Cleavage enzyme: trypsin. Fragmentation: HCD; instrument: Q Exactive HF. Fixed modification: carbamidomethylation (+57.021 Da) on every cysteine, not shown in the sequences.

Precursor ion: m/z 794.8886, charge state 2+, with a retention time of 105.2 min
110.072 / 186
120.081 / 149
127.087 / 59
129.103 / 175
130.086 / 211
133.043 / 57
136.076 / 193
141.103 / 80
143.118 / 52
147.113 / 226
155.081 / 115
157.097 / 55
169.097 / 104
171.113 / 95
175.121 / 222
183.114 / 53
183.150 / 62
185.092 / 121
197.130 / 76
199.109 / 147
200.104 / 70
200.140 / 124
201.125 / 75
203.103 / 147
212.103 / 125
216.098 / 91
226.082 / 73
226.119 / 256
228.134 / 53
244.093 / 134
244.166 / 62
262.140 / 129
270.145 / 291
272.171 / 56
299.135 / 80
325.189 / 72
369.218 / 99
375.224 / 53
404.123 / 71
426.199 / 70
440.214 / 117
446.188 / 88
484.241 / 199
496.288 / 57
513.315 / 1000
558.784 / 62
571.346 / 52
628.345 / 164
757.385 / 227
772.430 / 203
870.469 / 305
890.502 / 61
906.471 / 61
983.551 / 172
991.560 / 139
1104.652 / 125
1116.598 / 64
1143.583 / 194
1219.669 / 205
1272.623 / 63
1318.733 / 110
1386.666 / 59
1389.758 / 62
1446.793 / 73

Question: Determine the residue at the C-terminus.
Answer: R, that is, arginine.

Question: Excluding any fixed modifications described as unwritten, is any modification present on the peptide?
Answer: No, none to report.

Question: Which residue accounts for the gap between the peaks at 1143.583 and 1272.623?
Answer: Peak-to-peak difference 129.040; matches glutamate (E), residue mass 129.043.

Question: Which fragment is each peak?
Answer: 175.121 y1 +R, 513.315 y4 +PLQ, 628.345 y5 +D, 757.385 y6 +E, 870.469 y7 +L, 983.551 y8 +L, 1143.583 y9 +C, 1272.623 y10 +E, 1386.666 y11 +N, 203.103 b2 +TT, 446.188 b4 +NE, 496.288 y4-NH3, 185.092 b2-H2O, 299.135 b3-H2O, 404.123 internal NEC, 133.043 immonium C(cam)

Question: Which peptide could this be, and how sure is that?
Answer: TTNECLLEDPLQR
Probability correct: 99%

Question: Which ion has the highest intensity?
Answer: mz=513.315; ion=y4; description=the last 4 residues (PLQR), charge 1+